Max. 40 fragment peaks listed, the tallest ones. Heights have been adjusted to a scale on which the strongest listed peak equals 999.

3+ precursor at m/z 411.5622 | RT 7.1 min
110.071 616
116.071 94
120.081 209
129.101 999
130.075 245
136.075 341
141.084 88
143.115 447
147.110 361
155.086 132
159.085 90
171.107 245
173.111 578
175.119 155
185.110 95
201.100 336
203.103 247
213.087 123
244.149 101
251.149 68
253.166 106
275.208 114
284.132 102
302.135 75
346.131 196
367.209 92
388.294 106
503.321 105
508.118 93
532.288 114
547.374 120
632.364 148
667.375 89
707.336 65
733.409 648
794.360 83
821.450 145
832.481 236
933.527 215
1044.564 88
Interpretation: VAETVTEDLKK
Posterior probability: 99%
PTMs: none
Intensity explained: 26%
Bond coverage: 8 of 10
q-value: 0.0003
Residues whose order the peaks leave open: V1-E3
Marked peaks: 733.409 y_6 | 147.110 y_1 | 832.481 y_7 | 933.527 y_8 | 632.364 y_5 | 275.208 y_2 | 388.294 y_3 | 503.321 y_4 | 367.209 y_6(2+) | 1044.564 y_9-H2O | 302.135 internal-AET

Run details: Peptides were produced with trypsin as the protease.